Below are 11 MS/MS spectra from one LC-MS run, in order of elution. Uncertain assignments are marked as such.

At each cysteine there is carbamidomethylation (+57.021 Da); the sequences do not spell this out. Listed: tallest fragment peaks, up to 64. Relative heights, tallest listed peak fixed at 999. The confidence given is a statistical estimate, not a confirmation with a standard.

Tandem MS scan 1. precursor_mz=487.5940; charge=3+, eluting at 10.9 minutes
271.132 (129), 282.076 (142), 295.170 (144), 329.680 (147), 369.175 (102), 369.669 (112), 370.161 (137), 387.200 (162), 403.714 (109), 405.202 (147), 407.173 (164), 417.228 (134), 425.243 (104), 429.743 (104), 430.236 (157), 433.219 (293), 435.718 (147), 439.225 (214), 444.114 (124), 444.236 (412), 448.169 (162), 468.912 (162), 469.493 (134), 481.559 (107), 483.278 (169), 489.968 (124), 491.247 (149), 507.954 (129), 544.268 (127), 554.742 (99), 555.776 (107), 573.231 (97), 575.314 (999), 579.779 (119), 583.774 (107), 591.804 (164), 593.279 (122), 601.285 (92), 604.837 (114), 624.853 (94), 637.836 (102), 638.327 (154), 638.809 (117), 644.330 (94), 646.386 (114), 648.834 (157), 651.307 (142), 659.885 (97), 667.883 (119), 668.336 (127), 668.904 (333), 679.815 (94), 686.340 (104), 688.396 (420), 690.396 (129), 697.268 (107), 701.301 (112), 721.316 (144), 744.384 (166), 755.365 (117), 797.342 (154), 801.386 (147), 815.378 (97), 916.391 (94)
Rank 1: GKKEENSINNSLK - strong
Elemental formula: C60H105N19O23
Order not shown by the fragments: G1-K2, K3-N6, N9-S11, L12-K13
What each peak is:
575.314 → y5
688.396 → y6
444.236 → y4-NH3
387.200 → b7 2+
648.834 → b12-H2O 2+
638.327 → y11 2+
668.336 → b6-H2O
755.365 → b7-H2O
425.243 → b4-H2O
686.340 → b6
601.285 → b11 2+

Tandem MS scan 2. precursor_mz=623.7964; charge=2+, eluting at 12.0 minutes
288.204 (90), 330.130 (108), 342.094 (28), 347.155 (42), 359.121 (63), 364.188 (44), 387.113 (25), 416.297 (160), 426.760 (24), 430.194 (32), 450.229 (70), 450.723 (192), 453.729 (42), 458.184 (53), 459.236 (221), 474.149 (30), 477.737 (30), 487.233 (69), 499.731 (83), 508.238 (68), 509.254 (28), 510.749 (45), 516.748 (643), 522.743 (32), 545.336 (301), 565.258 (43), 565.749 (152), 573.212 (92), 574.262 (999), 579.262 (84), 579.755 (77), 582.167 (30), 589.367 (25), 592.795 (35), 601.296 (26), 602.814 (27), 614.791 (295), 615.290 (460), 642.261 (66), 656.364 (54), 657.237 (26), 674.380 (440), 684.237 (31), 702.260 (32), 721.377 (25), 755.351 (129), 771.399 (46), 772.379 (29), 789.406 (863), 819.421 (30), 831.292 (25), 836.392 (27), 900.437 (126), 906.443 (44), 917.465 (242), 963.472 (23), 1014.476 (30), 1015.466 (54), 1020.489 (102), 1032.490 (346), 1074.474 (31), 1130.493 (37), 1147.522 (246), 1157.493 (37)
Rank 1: VDDQDEEKIR - very strong
Elemental formula: C50H83N15O22
Order not shown by the fragments: I9-R10
What each peak is:
574.262 → y9 2+
789.406 → y6
516.748 → y8 2+
615.290 → precursor-NH3 2+
674.380 → y5
1032.490 → y8
545.336 → y4
614.791 → precursor-H2O 2+
1147.522 → y9
917.465 → y7
459.236 → y7 2+
450.723 → y7-NH3 2+
416.297 → y3
565.749 → y9-NH3 2+
900.437 → y7-NH3
330.130 → b3
573.212 → b5
288.204 → y2
450.229 → y7-H2O 2+
508.238 → y8-NH3 2+
656.364 → y5-H2O
1015.466 → y8-NH3
458.184 → b4
771.399 → y6-H2O
565.258 → y9-H2O 2+
1130.493 → y9-NH3
702.260 → b6
430.194 → a4
684.237 → b6-H2O
1014.476 → y8-H2O
772.379 → y6-NH3
831.292 → b7

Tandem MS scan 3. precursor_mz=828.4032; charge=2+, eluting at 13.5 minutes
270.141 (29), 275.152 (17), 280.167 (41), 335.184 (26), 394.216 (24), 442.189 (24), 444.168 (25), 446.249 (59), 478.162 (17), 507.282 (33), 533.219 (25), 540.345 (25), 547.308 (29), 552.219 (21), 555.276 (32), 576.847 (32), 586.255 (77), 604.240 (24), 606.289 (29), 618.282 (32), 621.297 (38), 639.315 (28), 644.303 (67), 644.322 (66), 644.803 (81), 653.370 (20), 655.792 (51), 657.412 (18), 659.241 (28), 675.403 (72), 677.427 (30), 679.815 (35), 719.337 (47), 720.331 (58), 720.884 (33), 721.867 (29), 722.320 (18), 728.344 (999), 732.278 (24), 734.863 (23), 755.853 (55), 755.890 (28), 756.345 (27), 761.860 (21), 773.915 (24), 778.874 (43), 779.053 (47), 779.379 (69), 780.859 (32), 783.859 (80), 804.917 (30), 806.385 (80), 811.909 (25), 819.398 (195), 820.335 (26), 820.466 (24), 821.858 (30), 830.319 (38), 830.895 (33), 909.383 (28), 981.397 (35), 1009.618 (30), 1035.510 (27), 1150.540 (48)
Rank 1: VTPAHDMNDKTLGEK - very strong
Elemental formula: C69H114N20O25S
Order not shown by the fragments: M7-D9, T11-K15
What each peak is:
728.344 → y13 2+
819.398 → precursor-H2O 2+
644.803 → y11 2+ iso1
675.403 → y6
779.379 → y14 2+ iso1
644.303 → y11 2+
1150.540 → y10
719.337 → y13-H2O 2+
778.874 → y14 2+
280.167 → b3-H2O
621.297 → b6
679.815 → y12 2+
981.397 → b9
547.308 → y5
1035.510 → y9
552.219 → internal PAHDM

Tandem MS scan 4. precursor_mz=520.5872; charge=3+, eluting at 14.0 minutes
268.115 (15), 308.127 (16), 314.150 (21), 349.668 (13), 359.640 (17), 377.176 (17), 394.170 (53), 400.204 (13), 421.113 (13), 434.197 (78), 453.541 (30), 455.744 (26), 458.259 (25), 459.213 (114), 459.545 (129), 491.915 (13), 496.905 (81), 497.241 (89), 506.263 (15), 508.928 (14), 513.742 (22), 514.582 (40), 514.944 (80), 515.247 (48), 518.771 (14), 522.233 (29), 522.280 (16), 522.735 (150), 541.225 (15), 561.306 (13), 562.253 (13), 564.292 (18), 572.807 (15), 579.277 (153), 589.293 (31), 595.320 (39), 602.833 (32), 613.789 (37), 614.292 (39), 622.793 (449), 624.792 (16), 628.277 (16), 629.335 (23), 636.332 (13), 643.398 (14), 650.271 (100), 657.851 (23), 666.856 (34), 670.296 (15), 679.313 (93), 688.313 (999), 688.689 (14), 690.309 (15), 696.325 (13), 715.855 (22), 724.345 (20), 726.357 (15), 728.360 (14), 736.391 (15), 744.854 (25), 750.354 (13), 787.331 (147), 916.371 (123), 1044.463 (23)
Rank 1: AIMSIKEHESGSDR - weak; AIMSLKEHESGSDR - very weak; ALMSIKEHESGSDR - very weak
I/L variants: identical fragment masses.
What each peak is (top candidate):
688.313 → y12 2+
622.793 → y11 2+
579.277 → y10 2+
522.735 → y9 2+
787.331 → y7
459.545 → y12 3+ iso1
916.371 → y8
459.213 → y12 3+
650.271 → y6
679.313 → y12-H2O 2+
497.241 → y13 3+ iso1
496.905 → y13 3+
434.197 → y4
394.170 → y7 2+
514.582 → precursor-H2O 3+
614.292 → y11-H2O 2+ iso1
613.789 → y11-H2O 2+
455.744 → b8 2+
744.854 → y13 2+
458.259 → internal SIKE
1044.463 → y9
377.176 → y3

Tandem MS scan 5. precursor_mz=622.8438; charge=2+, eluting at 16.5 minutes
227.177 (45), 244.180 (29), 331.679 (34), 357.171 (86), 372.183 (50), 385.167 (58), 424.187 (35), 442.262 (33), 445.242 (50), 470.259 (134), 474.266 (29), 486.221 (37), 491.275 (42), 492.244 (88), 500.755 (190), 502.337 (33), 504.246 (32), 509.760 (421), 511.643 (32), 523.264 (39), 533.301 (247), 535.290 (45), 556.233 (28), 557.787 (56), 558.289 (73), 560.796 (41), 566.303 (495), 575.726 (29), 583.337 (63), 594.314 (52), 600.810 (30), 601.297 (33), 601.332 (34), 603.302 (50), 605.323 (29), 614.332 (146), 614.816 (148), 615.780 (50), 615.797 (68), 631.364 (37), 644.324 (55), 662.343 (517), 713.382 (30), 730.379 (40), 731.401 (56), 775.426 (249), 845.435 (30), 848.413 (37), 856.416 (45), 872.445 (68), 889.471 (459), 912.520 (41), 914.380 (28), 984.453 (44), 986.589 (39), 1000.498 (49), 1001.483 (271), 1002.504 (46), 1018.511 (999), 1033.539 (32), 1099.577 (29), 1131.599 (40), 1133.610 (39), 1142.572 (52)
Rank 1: IIENLEETKR - very strong
Elemental formula: C53H93N15O19
Order not shown by the fragments: E7-R10
What each peak is:
1018.511 → y8
662.343 → y5
566.303 → y9 2+
889.471 → y7
509.760 → y8 2+
1001.483 → y8-NH3
775.426 → y6
533.301 → y4
500.755 → y8-H2O 2+
614.332 → precursor-NH3 2+
470.259 → b4
558.289 → y9-NH3 2+ iso1
872.445 → y7-NH3
583.337 → b5
557.787 → y9-NH3 2+
644.324 → y5-H2O
445.242 → y7 2+
1000.498 → y8-H2O
227.177 → b2
1131.599 → y9
486.221 → internal ENLE
331.679 → y5 2+
442.262 → a4

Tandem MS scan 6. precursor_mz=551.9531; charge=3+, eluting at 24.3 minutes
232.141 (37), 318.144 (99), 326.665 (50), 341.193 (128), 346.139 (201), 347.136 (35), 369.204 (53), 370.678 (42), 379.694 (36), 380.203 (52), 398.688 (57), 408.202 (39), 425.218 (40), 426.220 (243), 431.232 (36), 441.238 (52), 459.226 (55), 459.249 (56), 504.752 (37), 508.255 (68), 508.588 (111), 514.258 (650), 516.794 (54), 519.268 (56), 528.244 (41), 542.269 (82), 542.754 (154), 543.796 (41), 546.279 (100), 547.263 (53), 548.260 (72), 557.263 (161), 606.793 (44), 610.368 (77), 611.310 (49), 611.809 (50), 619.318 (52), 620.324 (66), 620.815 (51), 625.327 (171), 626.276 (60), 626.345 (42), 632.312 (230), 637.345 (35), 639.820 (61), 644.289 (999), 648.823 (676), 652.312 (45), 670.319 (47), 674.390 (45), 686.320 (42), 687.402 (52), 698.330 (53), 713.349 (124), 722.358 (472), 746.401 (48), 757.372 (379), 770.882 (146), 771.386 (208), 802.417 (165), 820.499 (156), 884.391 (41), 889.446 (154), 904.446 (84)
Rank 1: LPFGGVGHSGIGAYHGK - very strong
Elemental formula: C76H112N22O20
Order not shown by the fragments: G4-V6, G7-H8, G10-I11, G12-Y14, H15-K17
What each peak is:
648.823 → y14 2+
514.258 → y16 3+
722.358 → y15 2+
632.312 → y6
771.386 → y16 2+ iso1
802.417 → y8
889.446 → y9
770.882 → y16 2+
341.193 → y3
713.349 → y15-H2O 2+
546.279 → precursor-NH3 3+
542.269 → y11 2+
639.820 → y14-H2O 2+
611.809 → y13-H2O 2+ iso1
611.310 → y13-H2O 2+
504.752 → y10-H2O 2+

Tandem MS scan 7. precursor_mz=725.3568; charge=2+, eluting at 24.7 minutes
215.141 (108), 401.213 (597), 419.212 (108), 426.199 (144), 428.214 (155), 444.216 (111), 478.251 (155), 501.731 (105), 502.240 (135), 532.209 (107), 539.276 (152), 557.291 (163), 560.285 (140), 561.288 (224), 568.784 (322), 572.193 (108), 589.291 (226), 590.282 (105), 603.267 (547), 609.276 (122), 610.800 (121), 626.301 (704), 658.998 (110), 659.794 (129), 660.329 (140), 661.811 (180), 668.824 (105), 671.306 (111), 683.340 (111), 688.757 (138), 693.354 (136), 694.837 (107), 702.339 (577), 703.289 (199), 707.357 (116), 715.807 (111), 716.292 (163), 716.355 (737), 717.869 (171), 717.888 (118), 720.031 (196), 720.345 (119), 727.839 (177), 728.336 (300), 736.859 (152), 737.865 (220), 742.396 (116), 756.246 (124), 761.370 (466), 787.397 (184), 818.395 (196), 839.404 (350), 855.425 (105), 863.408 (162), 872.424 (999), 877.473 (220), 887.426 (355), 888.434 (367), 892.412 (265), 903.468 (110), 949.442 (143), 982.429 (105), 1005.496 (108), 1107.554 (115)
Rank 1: TLASQMSDAQLER - moderate; TIASQMSDAQLER - very weak
I/L variants: identical fragment masses.
What each peak is (top candidate):
716.355 → precursor-H2O 2+
818.395 → y7
949.442 → y8
609.276 → y11-H2O 2+
215.141 → b2

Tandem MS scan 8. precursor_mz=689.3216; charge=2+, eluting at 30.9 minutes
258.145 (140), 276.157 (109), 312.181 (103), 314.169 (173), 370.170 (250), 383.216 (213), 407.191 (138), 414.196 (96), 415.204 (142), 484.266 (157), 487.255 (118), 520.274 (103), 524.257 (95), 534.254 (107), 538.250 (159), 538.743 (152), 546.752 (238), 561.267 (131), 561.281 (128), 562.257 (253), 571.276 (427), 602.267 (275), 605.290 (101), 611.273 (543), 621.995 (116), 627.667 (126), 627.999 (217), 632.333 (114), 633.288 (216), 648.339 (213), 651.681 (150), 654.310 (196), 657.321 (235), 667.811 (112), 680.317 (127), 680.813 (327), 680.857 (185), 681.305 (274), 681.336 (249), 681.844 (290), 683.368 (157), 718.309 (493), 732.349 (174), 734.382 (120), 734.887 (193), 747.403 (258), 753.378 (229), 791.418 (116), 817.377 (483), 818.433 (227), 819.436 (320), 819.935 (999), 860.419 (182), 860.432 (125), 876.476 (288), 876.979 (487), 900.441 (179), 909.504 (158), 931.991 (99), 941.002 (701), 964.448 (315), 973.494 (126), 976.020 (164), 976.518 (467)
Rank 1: GVEQFVM[Oxidation]GMAHR - very strong
Elemental formula: C58H92N18O17S2
Order not shown by the fragments: G1-V2, G8-M9
What each peak is:
611.273 → y10 2+
718.309 → y6
817.377 → y7
571.276 → y5
680.813 → precursor-NH3 2+
964.448 → y8
602.267 → b11 2+
546.752 → y9 2+
657.321 → precursor-CH4SO 2+
753.378 → y7-CH4SO
383.216 → y3
654.310 → y6-CH4SO
538.250 → y9-NH3 2+
258.145 → a3
561.267 → b5
680.317 → precursor-H2O 2+
312.181 → y2
414.196 → b4

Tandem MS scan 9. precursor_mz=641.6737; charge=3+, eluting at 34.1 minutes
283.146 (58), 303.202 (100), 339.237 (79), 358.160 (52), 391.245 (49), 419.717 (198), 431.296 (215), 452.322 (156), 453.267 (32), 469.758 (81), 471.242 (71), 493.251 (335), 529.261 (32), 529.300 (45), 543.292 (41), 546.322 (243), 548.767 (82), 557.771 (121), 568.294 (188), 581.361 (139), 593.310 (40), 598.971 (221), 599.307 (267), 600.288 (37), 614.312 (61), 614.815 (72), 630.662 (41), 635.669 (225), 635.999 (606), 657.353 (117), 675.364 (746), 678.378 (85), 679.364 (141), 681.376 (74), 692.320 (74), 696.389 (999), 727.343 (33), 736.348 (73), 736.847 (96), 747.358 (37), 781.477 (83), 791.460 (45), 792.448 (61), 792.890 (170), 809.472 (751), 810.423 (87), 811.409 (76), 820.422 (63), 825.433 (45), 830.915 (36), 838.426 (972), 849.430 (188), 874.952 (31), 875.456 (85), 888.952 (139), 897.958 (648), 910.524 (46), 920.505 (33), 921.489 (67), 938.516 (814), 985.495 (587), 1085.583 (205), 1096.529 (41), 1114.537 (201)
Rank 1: KPLIEDIEFYEDKGVK - very strong
Elemental formula: C89H139N19O28
Order not shown by the fragments: G14-V15
What each peak is:
696.389 → b6
838.426 → y7
938.516 → b8
809.472 → b7
675.364 → y6
897.958 → y15 2+
635.999 → precursor-NH3 3+
985.495 → y8
493.251 → y8 2+
599.307 → y15 3+ iso1
546.322 → y5
635.669 → precursor-H2O 3+
598.971 → y15 3+
431.296 → y4
1085.583 → b9
1114.537 → y9
419.717 → y7 2+
849.430 → y14 2+
568.294 → internal PLIED
792.890 → y13 2+
452.322 → b4
679.364 → b6-NH3
888.952 → b15 2+
581.361 → b5
557.771 → y9 2+
657.353 → y6-H2O
303.202 → y3
736.847 → y12 2+ iso1
678.378 → b6-H2O
781.477 → a7
548.767 → y9-H2O 2+
469.758 → b8 2+
339.237 → b3
681.376 → internal PLIEDI
736.348 → y12 2+
614.815 → y10 2+ iso1
471.242 → internal LIED
921.489 → b8-NH3
820.422 → y7-H2O
792.448 → b7-NH3
614.312 → y10 2+
358.160 → internal IED
910.524 → a8
529.300 → y5-NH3
791.460 → b7-H2O
1096.529 → y9-H2O
543.292 → b9 2+
920.505 → b8-H2O
727.343 → y12-H2O 2+
453.267 → internal PLIE

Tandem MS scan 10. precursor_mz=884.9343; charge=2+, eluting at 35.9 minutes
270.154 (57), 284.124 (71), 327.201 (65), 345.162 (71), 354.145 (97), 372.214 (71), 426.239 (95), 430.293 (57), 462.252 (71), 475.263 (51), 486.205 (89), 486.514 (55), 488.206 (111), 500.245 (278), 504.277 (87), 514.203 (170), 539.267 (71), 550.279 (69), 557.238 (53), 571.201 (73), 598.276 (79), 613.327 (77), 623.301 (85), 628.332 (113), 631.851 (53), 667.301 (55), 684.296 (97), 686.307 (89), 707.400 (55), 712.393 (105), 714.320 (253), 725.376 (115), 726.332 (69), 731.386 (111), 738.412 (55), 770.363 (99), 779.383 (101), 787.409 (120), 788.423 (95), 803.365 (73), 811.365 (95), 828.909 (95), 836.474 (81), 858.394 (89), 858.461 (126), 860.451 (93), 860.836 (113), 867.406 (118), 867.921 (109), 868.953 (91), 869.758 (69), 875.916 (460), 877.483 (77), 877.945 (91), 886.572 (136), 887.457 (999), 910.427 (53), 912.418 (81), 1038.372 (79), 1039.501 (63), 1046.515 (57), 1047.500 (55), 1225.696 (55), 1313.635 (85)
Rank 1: GFDGHHFIAGLASHFR - strong
Elemental formula: C82H113N25O20
Order not shown by the fragments: G1-D3, G4-H5, H6-I8, G10-R16
What each peak is:
875.916 → precursor-H2O 2+
514.203 → b5
858.461 → y8
787.409 → y7
725.376 → y13 2+
628.332 → y11 2+
712.393 → y6-H2O
486.205 → a5

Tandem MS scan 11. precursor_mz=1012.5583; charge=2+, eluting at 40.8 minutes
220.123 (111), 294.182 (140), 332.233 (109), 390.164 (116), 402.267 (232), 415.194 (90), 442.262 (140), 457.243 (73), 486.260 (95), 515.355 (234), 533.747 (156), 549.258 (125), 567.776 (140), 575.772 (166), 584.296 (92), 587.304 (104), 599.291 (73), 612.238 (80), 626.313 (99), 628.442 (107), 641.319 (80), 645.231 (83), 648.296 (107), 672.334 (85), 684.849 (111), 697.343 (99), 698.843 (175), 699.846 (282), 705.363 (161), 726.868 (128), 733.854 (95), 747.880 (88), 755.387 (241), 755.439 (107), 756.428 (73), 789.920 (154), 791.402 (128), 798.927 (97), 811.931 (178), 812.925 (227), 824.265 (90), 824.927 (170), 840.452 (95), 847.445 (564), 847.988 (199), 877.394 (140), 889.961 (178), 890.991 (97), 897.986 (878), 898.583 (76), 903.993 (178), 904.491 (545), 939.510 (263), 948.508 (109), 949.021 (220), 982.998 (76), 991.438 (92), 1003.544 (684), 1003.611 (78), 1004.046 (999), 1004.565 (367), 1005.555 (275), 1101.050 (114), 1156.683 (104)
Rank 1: KTPEQHFSEIAQIIALAK - very strong
Elemental formula: C92H150N24O27
Order not shown by the fragments: P3-Q5, H6-F7, S8-I10, A11-Q12
What each peak is:
1004.046 → precursor-NH3 2+
897.986 → y16 2+
1003.544 → precursor-H2O 2+
847.445 → b15 2+
939.510 → b17 2+
755.387 → b13 2+
515.355 → y5
402.267 → y4
811.931 → b14 2+
903.993 → b16 2+
698.843 → b12 2+
533.747 → b9-H2O 2+
948.508 → y17 2+
628.442 → y6
1156.683 → y11
626.313 → b11-NH3 2+
840.452 → y15-H2O 2+
584.296 → b5
599.291 → b10 2+

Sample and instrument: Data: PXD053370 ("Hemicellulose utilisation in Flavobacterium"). In terms of species, the sample is from Flavobacterium sp. F52. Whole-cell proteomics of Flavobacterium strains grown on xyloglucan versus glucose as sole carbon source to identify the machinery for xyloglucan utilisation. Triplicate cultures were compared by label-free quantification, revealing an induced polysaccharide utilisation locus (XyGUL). The sample: material: whole cells; medium: minimal A medium with glucose. Proteins were cut into peptides with trypsin. The spectra were recorded on Orbitrap Fusion.